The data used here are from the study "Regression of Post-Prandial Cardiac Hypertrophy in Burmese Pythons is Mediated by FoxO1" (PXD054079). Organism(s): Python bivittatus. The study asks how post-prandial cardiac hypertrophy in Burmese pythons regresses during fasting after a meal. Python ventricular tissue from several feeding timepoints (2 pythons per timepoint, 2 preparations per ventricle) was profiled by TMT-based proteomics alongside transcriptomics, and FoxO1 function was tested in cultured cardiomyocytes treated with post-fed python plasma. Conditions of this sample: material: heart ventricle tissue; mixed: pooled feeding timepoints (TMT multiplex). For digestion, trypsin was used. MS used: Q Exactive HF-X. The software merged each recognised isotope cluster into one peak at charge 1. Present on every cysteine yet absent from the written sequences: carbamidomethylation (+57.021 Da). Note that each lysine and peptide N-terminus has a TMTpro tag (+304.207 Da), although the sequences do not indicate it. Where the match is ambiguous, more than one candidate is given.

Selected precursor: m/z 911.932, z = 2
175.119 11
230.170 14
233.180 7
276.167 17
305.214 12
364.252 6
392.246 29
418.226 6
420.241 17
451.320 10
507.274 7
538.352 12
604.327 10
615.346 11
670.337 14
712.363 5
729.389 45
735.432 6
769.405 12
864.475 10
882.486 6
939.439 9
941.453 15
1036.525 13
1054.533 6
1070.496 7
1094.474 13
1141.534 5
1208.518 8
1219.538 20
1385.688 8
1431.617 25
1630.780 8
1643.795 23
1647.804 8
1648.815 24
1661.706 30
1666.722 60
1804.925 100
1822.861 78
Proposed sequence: SPDCTNDNPLETR
Reliability: 99%
Next best: none
Modifications: only the fixed ones
Monoisotopic mass: 1821.8488 Da
Explained intensity: 40%
Bonds covered: 6 of 12
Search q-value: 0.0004
Source protein: Sodium/potassium-transporting ATPase subunit alpha (LOC103054113, A0A9F2R4B3)
Location: 197-209
Protein's organism: Python bivittatus
Order taken from the database: P2-D3, C4-D7, P9-E11
Peak identities:
175.119 11 y1
230.170 14 ?
233.180 7 ?
276.167 17 y2
305.214 12 whole tag
364.252 6 a1
392.246 29 b1
418.226 6 ?
420.241 17 ?
451.320 10 ?
507.274 7 ?
538.352 12 ?
604.327 10 b3
615.346 11 y5
670.337 14 ?
712.363 5 y6-NH3
729.389 45 y6
735.432 6 ?
769.405 12 ?
864.475 10 ?
882.486 6 ?
939.439 9 ?
941.453 15 ?
1036.525 13 ?
1054.533 6 ?
1070.496 7 ?
1094.474 13 b7
1141.534 5 ?
1208.518 8 b8
1219.538 20 y10
1385.688 8 ?
1431.617 25 y12
1630.780 8 ?
1643.795 23 ?
1647.804 8 ?
1648.815 24 ?
1661.706 30 ?
1666.722 60 ?
1804.925 100 ?
1822.861 78 parent